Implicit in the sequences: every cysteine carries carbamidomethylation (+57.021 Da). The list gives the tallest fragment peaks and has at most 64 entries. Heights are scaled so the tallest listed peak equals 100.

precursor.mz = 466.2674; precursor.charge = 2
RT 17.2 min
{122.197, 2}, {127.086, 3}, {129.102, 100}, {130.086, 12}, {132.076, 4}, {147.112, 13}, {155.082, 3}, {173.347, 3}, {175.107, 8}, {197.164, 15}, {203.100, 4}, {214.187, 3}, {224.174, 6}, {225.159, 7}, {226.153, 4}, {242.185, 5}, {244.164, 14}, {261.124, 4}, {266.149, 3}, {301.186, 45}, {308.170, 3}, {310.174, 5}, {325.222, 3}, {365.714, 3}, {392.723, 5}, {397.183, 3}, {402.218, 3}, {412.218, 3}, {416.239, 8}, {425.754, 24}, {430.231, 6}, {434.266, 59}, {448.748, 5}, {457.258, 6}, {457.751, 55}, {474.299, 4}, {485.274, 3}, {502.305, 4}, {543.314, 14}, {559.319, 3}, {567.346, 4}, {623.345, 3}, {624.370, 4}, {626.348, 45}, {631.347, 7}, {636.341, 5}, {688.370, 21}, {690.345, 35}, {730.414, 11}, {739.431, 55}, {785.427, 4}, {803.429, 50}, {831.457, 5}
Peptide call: KLM(ox)IEGPK
Certainty: 0.99
Modifications: oxidation on M3; Chemical formula: C41H74N10O12S; Matched intensity: 82%; Backbone bonds with an ion: 7 of 7; Source protein: Guanyl-specific ribonuclease pgl-3 (pgl-3, G5EBV6); Neutral mass: 930.520 Da; Order taken from the database: none
Ions assigned: int(GP-CO) (127.086), y(1)-H2O (129.102), y(1)-NH3 (130.086), y(1) (147.112), int(GP) (155.082), b(2)-H2O (224.174), b(2)-NH3 (225.159), y(2)-H2O (226.153), b(2) (242.185), y(2) (244.164), int(LM(ox)) (261.124), y(3) (301.186), b(3)-CH4SO (325.222), y(7)++ (402.218), y(4)-H2O (412.218), y(4) (430.231), p-CH4SO++ (434.266), p-H2O++ (457.258), p-NH3++ (457.751), b(4)-NH3 (485.274), b(4) (502.305), y(5) (543.314), b(5)-CH4SO (567.346), b(6)-CH4SO (624.370), y(6)-CH4SO (626.348), b(5) (631.347), b(6) (688.370), y(6) (690.345), y(7)-CH4SO (739.431), b(7) (785.427), y(7) (803.429)

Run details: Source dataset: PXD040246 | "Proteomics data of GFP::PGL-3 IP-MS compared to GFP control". Source organism: Caenorhabditis elegans. The sample: material: embryos; treatment: heat stress (26 °C); extract: GFP-Trap immunoprecipitation. The protease used was trypsin. The measurements used Orbitrap Exploris 480 as the mass spectrometer and HCD for fragmentation.